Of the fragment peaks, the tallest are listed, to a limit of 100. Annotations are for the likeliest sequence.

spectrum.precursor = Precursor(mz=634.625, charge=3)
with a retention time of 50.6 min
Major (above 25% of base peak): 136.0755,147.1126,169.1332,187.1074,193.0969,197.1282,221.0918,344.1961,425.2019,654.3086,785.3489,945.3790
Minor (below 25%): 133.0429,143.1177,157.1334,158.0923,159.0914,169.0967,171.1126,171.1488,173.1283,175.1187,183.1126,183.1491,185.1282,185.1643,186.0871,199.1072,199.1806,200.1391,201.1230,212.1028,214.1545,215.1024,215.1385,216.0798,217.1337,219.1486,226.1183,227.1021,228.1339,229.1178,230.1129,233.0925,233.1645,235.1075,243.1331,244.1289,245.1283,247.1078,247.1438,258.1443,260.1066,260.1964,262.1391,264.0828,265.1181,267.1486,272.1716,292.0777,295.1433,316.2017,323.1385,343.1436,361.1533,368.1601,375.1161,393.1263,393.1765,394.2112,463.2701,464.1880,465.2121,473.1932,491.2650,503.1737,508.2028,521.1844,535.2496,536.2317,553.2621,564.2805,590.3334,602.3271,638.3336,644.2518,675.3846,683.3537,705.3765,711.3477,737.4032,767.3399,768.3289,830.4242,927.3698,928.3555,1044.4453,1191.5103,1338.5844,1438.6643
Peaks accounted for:
147.1126 → y1 +K
262.1391 → y2 +D
425.2019 → y3 +Y
553.2621 → y4 +Q
654.3086 → y5 +T
785.3489 → y6 +M
393.1765 → y6²⁺
945.3790 → y7 +C[Carbamidomethyl]
473.1932 → y7²⁺
1044.4453 → y8 +V
1191.5103 → y9 +F
1338.5844 → y10 +F
221.0918 → b2 +GY
368.1601 → b3 +F
465.2121 → b4 +P
564.2805 → b5 +V
711.3477 → b6 +F
244.1289 → y2-H2O
535.2496 → y4-H2O
536.2317 → y4-NH3
767.3399 → y6-H2O
768.3289 → y6-NH3
927.3698 → y7-H2O
928.3555 → y7-NH3
464.1880 → y7-H2O²⁺
193.0969 → a2
683.3537 → a6
169.1332 → internal PV-CO
197.1282 → internal PV
212.1028 → internal TQ-H2O
217.1337 → internal FP-CO
219.1486 → internal VF-CO
230.1129 → internal TQ
245.1283 → internal FP
247.1438 → internal VF
260.1066 → internal VC[Carbamidomethyl]
264.0828 → internal C[Carbamidomethyl]M-CO
267.1486 → internal FF-CO
292.0777 → internal C[Carbamidomethyl]M
295.1433 → internal FF
343.1436 → internal MTQ-H2O
344.1961 → internal FPV
361.1533 → internal MTQ
375.1161 → internal C[Carbamidomethyl]MT-H2O
393.1263 → internal C[Carbamidomethyl]MT
394.2112 → internal VFF
491.2650 → internal FPVF
508.2028 → internal TQYD
521.1844 → internal C[Carbamidomethyl]MTQ
590.3334 → internal PVFFV
133.0429 → Imm-C(cam)
136.0755 → Imm-Y
Proposed peptide: GYFPVFFVC[Carbamidomethyl]MTQYDK
Confidence in the match: 99%
Elemental formula: C91H124N18O23S2; Theoretical neutral mass: 1900.8528 Da; Matched intensity: 74%; Source protein: 2,3-bisphosphoglycerate-independent phosphoglycerate mutase (gpmI, A3DBQ2); Precursor neutral mass: 1900.853 Da

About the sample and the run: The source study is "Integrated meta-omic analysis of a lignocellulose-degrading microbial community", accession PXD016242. Sample details: organism: SEM1b microbial consortium (Ruminiclostridium thermocellum, Coprothermobacter proteolyticus, Methanothermobacter thermautotrophicus and others); material: cells from culture; medium: spruce cellulose medium; time: 18 h. Proteins were digested with trypsin. Acquisition details: instrument Q Exactive, fragmentation HCD.